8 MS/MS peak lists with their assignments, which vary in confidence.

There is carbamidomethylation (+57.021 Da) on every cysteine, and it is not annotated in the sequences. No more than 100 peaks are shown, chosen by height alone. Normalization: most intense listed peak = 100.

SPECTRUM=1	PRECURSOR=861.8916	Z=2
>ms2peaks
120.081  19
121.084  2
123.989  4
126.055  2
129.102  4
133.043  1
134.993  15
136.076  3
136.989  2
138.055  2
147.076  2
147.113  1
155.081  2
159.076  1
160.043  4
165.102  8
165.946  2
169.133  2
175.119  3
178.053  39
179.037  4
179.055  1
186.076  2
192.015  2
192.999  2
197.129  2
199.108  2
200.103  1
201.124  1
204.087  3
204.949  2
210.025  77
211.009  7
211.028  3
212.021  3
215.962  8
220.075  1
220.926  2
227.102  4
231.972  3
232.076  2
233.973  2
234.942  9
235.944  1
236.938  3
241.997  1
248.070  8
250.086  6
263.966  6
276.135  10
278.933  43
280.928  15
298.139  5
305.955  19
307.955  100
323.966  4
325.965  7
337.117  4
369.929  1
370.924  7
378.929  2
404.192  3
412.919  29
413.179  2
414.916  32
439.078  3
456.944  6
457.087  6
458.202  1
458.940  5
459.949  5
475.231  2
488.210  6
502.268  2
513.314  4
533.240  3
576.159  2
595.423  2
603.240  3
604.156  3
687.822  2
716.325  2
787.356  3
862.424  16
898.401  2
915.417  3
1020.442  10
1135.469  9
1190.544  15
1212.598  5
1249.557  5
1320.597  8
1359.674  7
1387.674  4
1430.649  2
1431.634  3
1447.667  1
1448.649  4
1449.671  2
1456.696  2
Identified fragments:
m/z 120.081: immonium F
m/z 1190.544: b10
m/z 276.135: b2
m/z 1020.442: y9
m/z 1135.469: y10
m/z 250.086: y2
m/z 337.117: y3
m/z 533.240: y5
m/z 404.192: b3
m/z 121.084: immonium F isotope
m/z 475.231: b4
m/z 232.076: y2-H2O
m/z 133.043: immonium C(cam)
m/z 458.202: b4-NH3
First choice: FQQAIDSREDPVSCA [very likely]
Error: +0.4 ppm; Bonds covered: 8 of 14

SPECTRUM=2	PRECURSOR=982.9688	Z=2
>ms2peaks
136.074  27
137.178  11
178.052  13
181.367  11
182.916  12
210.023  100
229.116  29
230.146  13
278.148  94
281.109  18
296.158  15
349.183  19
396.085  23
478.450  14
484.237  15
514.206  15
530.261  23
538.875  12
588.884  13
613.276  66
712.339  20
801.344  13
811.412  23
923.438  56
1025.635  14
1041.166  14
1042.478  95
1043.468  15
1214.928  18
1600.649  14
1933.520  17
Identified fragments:
m/z 1042.478: b10
m/z 278.148: internal-PPT-H2O
m/z 613.276: b6
m/z 923.438: y8
m/z 136.074: immonium Y
m/z 811.412: b8
m/z 712.339: b7
m/z 281.109: y2
m/z 514.206: internal-PADTE
m/z 296.158: internal-PPT
m/z 484.237: b5
First choice: VPADTEVVCAPPTAYIDF [very likely]
Error: -0.3 ppm; Bonds covered: 6 of 17

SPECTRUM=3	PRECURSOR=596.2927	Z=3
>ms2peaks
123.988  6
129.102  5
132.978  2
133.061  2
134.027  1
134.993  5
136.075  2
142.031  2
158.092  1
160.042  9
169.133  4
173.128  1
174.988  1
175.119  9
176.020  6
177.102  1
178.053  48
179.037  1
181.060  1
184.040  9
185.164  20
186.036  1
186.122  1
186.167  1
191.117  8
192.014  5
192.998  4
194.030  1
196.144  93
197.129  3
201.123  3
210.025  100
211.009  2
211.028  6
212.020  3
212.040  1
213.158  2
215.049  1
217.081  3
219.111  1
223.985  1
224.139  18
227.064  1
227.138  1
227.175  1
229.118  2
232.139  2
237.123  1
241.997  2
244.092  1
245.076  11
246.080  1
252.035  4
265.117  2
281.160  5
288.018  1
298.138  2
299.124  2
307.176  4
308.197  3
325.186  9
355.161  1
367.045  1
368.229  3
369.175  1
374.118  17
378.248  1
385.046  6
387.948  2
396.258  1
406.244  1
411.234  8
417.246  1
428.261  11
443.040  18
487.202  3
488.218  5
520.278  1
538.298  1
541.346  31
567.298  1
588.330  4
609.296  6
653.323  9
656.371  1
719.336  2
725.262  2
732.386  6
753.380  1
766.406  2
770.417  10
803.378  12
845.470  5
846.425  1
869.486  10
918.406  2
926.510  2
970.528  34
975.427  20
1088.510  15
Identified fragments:
m/z 185.164: a2
m/z 975.427: y9
m/z 1088.510: y10
m/z 803.378: y7
m/z 175.119: y1
m/z 609.296: y5
m/z 488.218: y9++
m/z 918.406: y8
m/z 136.075: immonium Y
m/z 213.158: b2
m/z 158.092: y1-NH3
m/z 186.167: a2 isotope
First choice: VIDEELLGDGHSYSPR [very likely]
Error: +1.6 ppm; Bonds covered: 7 of 15

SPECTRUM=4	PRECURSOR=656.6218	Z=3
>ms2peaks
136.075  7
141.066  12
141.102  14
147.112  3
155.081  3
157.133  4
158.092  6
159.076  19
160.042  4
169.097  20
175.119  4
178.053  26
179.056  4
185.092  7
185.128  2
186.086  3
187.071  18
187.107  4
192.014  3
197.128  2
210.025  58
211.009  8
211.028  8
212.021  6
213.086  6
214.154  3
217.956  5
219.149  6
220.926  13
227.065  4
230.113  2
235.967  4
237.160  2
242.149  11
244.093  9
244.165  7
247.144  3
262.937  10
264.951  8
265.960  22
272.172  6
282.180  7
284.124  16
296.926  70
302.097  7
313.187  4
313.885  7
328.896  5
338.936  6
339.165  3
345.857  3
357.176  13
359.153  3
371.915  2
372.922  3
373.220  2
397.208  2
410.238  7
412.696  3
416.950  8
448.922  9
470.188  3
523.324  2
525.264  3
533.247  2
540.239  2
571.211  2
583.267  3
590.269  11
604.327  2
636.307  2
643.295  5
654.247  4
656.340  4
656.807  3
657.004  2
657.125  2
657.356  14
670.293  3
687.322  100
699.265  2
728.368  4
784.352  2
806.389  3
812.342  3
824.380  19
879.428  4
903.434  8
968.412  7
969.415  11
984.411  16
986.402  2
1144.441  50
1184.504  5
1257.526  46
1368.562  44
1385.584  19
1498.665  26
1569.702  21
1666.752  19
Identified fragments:
m/z 687.322: y6
m/z 1144.441: y9
m/z 1257.526: y10
m/z 1368.562: y11-NH3
m/z 1498.665: y12
m/z 1569.702: y13
m/z 169.097: internal-PA
m/z 1385.584: y11
m/z 1666.752: y14
m/z 159.076: a2
m/z 824.380: y7
m/z 187.071: b2
m/z 984.411: y8
m/z 284.124: internal-DPA
m/z 141.102: internal-PA-CO
m/z 590.269: y5
m/z 242.149: internal-LQ
m/z 282.180: internal-PAL
m/z 302.097: b3
m/z 410.238: internal-PALQ
m/z 185.092: internal-DP-CO
m/z 213.086: internal-DP
m/z 272.172: y2
m/z 158.092: y1-NH3
m/z 313.187: internal-ALQ
m/z 175.119: y1
m/z 157.133: internal-AL-CO
m/z 583.267: b6
m/z 214.154: internal-LQ-CO
m/z 412.696: y7++
m/z 155.081: internal-PG
m/z 670.293: y6-NH3
m/z 470.188: b5
m/z 373.220: y3
m/z 397.208: internal-DPAL
m/z 571.211: internal-ICCH
m/z 523.324: internal-PALQI
m/z 185.128: internal-AL
m/z 533.247: y4
First choice: GEDPALQICCHPGCTPR [near certain]
Error: -0.6 ppm; Bonds covered: 15 of 16

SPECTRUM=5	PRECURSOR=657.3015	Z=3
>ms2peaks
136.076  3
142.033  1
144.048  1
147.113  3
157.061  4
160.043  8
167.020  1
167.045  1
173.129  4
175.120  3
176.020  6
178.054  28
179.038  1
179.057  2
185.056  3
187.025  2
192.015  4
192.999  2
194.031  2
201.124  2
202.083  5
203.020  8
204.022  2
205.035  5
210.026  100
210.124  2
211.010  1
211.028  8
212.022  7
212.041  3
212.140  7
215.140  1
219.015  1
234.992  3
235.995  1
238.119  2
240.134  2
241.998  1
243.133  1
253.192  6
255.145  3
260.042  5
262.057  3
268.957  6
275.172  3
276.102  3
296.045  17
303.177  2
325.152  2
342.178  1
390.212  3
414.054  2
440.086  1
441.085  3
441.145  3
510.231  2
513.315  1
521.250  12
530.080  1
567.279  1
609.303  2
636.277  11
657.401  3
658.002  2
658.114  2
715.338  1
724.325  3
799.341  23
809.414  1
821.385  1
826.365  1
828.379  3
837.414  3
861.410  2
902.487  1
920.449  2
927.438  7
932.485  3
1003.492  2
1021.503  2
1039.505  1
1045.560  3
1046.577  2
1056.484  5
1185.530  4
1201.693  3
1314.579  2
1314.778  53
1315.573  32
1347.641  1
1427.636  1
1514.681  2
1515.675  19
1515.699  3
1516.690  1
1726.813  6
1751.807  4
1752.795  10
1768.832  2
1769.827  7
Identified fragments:
m/z 799.341: y7
m/z 521.250: y5
m/z 636.277: y6
m/z 927.438: y8
m/z 1056.484: y9
m/z 1185.530: y10
m/z 136.076: immonium Y
m/z 175.120: y1
m/z 390.212: y4
m/z 185.056: b2-H2O
m/z 1514.681: y13
m/z 303.177: y3
m/z 1314.579: y11
m/z 1427.636: y12
First choice: SN[Deamidated]PRSLEEEKYDMSGAR [very likely] / SNPRSLEEEKYDMSGAR as its M+1 isotope [long shot]
Error: -1.0 ppm; Bonds covered: 12 of 16

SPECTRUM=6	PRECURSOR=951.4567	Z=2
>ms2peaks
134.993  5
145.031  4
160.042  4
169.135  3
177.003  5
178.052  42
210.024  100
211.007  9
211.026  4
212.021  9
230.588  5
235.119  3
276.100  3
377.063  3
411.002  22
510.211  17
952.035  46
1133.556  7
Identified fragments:
m/z 510.211: y4
m/z 1133.556: y10
m/z 276.100: y2
First choice: DGPEQEIPVVQSIPHPC [toss-up]

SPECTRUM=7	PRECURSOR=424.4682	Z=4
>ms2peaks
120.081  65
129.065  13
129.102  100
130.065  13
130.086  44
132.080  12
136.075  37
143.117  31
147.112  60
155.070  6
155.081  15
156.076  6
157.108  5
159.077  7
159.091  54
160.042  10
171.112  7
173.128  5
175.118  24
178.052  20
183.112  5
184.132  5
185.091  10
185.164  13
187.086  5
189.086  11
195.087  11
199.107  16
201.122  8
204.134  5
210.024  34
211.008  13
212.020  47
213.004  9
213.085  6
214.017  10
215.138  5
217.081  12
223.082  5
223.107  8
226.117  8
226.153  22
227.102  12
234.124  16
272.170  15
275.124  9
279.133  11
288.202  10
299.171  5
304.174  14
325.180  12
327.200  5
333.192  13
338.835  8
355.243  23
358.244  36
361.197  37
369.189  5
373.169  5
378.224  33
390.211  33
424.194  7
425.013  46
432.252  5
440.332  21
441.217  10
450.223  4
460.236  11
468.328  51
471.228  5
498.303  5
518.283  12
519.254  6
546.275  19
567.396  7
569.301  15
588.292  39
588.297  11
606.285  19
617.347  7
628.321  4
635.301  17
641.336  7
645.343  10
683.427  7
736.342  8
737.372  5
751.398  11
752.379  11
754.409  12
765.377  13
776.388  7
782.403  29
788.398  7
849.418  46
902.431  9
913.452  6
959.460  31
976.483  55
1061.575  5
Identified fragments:
m/z 129.102: y1-H2O
m/z 120.081: immonium F
m/z 147.112: y1
m/z 976.483: b9
m/z 159.091: immonium W
m/z 130.086: y1-NH3
m/z 361.197: b3
m/z 390.211: y3
m/z 959.460: b9-NH3
m/z 782.403: b7
m/z 546.275: b5
m/z 606.285: y5
m/z 304.174: b2
m/z 765.377: b7-NH3
m/z 333.192: y2
m/z 754.409: a7
m/z 518.283: a5
m/z 460.236: b8++
m/z 645.343: b6
m/z 902.431: b8-NH3
m/z 776.388: y7
m/z 617.347: a6
m/z 519.254: y4
m/z 913.452: y8
m/z 628.321: b6-NH3
First choice: RFGQGVHHGLSEGWK [near certain]
Error: -0.0 ppm; Bonds covered: 12 of 14

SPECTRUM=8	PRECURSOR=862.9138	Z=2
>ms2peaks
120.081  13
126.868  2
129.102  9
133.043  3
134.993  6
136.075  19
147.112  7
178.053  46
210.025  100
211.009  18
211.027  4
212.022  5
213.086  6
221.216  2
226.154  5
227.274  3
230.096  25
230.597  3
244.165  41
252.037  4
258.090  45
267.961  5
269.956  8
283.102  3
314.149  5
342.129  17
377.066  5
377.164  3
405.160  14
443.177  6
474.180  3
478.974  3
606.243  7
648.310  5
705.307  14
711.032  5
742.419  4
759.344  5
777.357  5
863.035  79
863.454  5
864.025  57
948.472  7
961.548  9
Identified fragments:
m/z 258.090: b2
m/z 244.165: y2
m/z 230.096: a2
m/z 136.075: immonium Y
m/z 342.129: internal-PDE
m/z 705.307: internal-PDETYV
m/z 405.160: b3
m/z 120.081: immonium F
m/z 129.102: y1-H2O
m/z 948.472: y8
m/z 606.243: internal-PDETY
m/z 147.112: y1
m/z 443.177: internal-TPDE
m/z 777.357: b7
m/z 226.154: y2-H2O
m/z 759.344: b7-H2O
m/z 377.164: a3
m/z 474.180: b4-H2O
m/z 133.043: immonium C(cam)
First choice: PCFSALTPDETYVPK [very likely]
Error: +0.2 ppm; Bonds covered: 5 of 14

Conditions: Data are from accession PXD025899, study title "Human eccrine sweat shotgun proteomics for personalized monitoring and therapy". Sample species: Homo sapiens. Proteolysis was carried out with trypsin. Analysis was carried out on Q Exactive Plus. The software merged each recognised isotope cluster into one peak at charge 1.